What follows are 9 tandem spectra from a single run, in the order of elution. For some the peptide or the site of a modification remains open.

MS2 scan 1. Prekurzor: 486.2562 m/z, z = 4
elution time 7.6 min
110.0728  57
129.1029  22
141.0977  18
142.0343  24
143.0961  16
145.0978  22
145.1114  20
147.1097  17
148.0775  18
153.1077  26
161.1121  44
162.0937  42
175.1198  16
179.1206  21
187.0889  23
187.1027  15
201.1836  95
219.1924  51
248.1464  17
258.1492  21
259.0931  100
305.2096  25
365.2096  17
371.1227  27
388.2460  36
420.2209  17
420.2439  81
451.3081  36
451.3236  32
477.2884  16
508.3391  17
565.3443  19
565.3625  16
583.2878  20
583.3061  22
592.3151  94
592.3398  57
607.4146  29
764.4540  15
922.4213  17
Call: [iTRAQ8plex]-TADVEGSDVAQNK[iTRAQ8plex]
Confidence: 0.90
Precursor mass error: -15.8 ppm
Intensity explained: 15%
Cleavages seen: 5 of 12
Peak assignments:
451.32  y1+
565.36  y2+
764.45  y4+
477.29  b2+
592.32  b3+
305.21  whole tag

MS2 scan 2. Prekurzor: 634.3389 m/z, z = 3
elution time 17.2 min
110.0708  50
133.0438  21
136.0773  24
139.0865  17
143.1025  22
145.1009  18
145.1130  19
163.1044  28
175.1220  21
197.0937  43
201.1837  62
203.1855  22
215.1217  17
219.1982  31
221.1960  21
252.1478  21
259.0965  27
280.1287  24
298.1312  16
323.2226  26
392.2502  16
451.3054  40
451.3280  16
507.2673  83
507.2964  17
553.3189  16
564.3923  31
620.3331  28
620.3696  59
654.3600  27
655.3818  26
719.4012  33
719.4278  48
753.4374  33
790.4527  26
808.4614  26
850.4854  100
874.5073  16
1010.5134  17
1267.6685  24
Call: [iTRAQ8plex]-SDLVATC[Carbamidomethyl]PVTLQHR
Confidence: 0.99
Precursor mass error: -10.2 ppm
Intensity explained: 38%
Cleavages seen: 10 of 13
Peak assignments:
175.12  y1+
553.32  y4+
654.36  y5+
753.44  y6+
850.49  y7+
1010.51  y8+
392.25  b1+
507.27  b2+
719.43  b4+
790.45  b5+
110.07  immonium H
133.04  immonium C(cam)

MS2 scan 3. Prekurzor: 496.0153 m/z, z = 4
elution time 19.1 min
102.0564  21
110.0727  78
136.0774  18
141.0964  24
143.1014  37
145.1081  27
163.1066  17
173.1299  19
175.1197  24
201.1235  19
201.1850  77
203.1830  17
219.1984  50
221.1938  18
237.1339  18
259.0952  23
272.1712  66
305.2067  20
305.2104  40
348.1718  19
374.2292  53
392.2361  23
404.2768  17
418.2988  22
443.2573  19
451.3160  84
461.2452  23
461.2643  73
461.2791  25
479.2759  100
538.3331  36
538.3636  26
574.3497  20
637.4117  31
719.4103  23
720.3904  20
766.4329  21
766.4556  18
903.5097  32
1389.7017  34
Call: [iTRAQ8plex]-SSIEEEVHEVSK[iTRAQ8plex]
Confidence: 0.95
Precursor mass error: -15.3 ppm
Intensity explained: 42%
Cleavages seen: 7 of 11
Species: Arachis hypogaea
Peak assignments:
451.32  y1+
637.41  y3+
766.46  y4+
903.51  y5+
1389.70  y9+
392.24  b1+
479.28  b2+
443.26  y5-H2O++
461.26  b2-H2O+
574.35  b3-H2O+
110.07  immonium H
305.21  whole tag

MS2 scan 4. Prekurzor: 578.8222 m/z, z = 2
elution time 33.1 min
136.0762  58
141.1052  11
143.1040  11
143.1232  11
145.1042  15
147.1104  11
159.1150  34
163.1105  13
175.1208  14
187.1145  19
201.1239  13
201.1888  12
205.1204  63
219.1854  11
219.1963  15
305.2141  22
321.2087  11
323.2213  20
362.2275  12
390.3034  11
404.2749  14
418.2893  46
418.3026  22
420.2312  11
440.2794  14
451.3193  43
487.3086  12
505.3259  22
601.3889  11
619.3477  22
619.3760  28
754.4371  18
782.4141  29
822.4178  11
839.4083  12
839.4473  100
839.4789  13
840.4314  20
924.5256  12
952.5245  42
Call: [iTRAQ8plex]-ISNYGISV
Confidence: 0.50
Not ruled out: other (0.50)
Peak assignments:
205.12  y2+
418.30  b1+
505.33  b2+
619.38  b3+
839.45  b5+
952.52  b6+
487.31  b2-H2O+
822.42  b5-NH3+
390.30  a1+
201.12  int IS
136.08  immonium Y
305.21  whole tag

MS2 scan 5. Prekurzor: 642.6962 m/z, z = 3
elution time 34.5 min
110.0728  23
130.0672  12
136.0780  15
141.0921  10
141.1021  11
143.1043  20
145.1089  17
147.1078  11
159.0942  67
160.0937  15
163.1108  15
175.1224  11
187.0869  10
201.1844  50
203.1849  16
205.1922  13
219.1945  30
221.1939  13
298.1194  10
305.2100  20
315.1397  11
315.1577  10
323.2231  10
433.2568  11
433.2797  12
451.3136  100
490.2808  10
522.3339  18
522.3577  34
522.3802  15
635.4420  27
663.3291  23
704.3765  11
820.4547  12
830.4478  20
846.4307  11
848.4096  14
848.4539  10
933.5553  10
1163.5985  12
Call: [iTRAQ8plex]-GGPSTFPDVEAIK[iTRAQ8plex]
Confidence: 0.45
Not ruled out: other (0.55)
Peak assignments:
451.31  y1+
635.44  y3+
704.38  b5+
305.21  whole tag

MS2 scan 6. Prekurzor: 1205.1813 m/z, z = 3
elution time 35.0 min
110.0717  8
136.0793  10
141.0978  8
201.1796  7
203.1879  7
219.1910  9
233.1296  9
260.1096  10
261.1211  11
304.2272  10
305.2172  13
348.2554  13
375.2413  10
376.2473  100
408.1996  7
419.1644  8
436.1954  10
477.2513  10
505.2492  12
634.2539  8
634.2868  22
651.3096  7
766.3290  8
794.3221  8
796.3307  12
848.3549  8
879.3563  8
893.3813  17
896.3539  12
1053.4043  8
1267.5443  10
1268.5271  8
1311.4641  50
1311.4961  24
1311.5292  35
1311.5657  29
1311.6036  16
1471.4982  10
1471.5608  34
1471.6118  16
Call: [iTRAQ8plex]-APPYFEC[Carbamidomethyl]VC[Carbamidomethyl]VDTFDHC[Carbamidomethyl]PASC[Carbamidomethyl]NSC[Carbamidomethyl]VC[Carbamidomethyl]TR
Confidence: 0.60
Not ruled out: other (0.40)
Peak assignments:
436.20  y3+
896.35  y7+
1311.53  y11+
1471.56  y12+
376.25  b1+
419.16  y3-NH3+
879.36  y7-NH3+
348.26  a1+
634.29  int PPYFE
796.33  int PYFEC[Carbamidomethyl]V
110.07  immonium H

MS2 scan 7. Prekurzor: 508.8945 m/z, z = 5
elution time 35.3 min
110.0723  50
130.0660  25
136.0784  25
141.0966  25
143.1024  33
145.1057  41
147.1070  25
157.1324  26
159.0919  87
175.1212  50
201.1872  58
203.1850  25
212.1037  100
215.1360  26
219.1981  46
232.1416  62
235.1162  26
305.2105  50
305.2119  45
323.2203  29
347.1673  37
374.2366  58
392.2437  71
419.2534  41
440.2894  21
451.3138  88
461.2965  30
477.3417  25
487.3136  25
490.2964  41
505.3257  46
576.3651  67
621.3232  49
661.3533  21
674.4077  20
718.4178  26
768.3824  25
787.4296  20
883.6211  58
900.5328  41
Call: [iTRAQ8plex]-SLAPNIWELDDVK[iTRAQ8plex]K[iTRAQ8plex]
Confidence: 0.80
Not ruled out: other (0.20)
Peak assignments:
451.31  y1+
883.62  y2+
392.24  b1+
505.33  b2+
576.37  b3+
900.53  b6+
487.31  b2-H2O+
477.34  a2+
159.09  immonium W
305.21  whole tag

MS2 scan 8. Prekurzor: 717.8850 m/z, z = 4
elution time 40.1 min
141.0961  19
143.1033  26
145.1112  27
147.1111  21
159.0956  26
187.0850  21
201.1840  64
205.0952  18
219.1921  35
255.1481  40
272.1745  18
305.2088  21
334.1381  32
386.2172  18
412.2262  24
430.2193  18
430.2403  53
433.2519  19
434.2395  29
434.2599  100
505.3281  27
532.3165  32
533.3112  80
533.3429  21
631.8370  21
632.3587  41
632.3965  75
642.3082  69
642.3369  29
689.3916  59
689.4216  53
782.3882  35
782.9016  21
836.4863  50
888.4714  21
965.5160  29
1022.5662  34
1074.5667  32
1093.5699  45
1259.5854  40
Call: [iTRAQ8plex]-EVVGFEGALVWDTSK[iTRAQ8plex]PDGTPR
Confidence: 0.99
Precursor mass error: -5.9 ppm
Intensity explained: 44%
Cleavages seen: 10 of 20
Peak assignments:
272.17  y2+
430.24  y4+
642.31  y6+
888.47  y13++
434.26  b1+
632.40  b3+
689.42  b4+
836.49  b5+
965.52  b6+
1022.57  b7+
1093.57  b8+
255.15  y2-NH3+
412.23  y4-H2O+
505.33  a2+

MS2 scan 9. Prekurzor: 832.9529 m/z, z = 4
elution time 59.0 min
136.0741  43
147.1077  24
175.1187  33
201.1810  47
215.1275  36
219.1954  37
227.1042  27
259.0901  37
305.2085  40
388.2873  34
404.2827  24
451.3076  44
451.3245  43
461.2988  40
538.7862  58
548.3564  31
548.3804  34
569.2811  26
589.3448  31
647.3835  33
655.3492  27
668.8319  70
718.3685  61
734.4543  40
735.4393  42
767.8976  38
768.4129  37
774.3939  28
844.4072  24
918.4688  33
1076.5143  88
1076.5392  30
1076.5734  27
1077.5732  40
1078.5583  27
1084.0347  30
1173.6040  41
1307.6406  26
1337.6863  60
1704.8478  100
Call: [iTRAQ8plex]-RPASNMDPYVVTSMIAETTILWK[iTRAQ8plex]P
Confidence: 0.90
Precursor mass error: +0.1 ppm
Intensity explained: 36%
Cleavages seen: 8 of 23
Peak assignments:
548.38  y2+
734.45  y3+
1076.54  b7+
538.79  b7++
1173.60  b8+
668.83  b9++
718.37  b10++
767.90  b11++
1084.03  b17++
1704.85  b13-H2O+
918.47  b14-H2O++
136.07  immonium Y

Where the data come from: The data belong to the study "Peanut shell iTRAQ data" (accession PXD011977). The sample comes from Arachis hypogaea. The sample: run type: fraction series; material: shell; extract: high-pH reversed-phase peptide fraction; itraq channels: mixed treatment conditions. Digested with trypsin. Acquired on TripleTOF 5600.